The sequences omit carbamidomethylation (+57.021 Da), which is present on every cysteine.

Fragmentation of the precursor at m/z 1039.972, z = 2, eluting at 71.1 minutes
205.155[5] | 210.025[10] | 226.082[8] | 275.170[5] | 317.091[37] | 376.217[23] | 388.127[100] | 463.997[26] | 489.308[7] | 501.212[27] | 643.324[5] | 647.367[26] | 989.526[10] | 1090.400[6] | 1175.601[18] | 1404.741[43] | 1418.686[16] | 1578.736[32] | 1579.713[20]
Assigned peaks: y(2) (275.170) | y(3) (376.217) | y(6) (647.367) | y(9) (989.526) | y(10) (1175.601) | y(12) (1418.686) | b(2) (317.091) | b(3) (388.127) | b(4) (501.212) | b(8) (1090.400) | y(11)-H2O++ (643.324)
Best candidate: [Formyl]-CQAICDQWDNLGTLTQK - 0.90
PTMs: formylation on the N-terminus
Theoretical neutral mass: 2077.9197 Da
Cleavages seen: 9 of 16
Source protein: Alpha-actinin-3 (Actn3, O88990)
Order not shown by the fragments: C1-Q2, D6-Q7, D9-L11, G12-L14, Q16-K17

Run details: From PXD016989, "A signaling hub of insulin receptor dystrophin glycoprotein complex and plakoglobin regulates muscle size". The sample was obtained from Mus musculus. Proteolysis: trypsin. The fragmentation method was HCD, and the measurements were made on Q Exactive.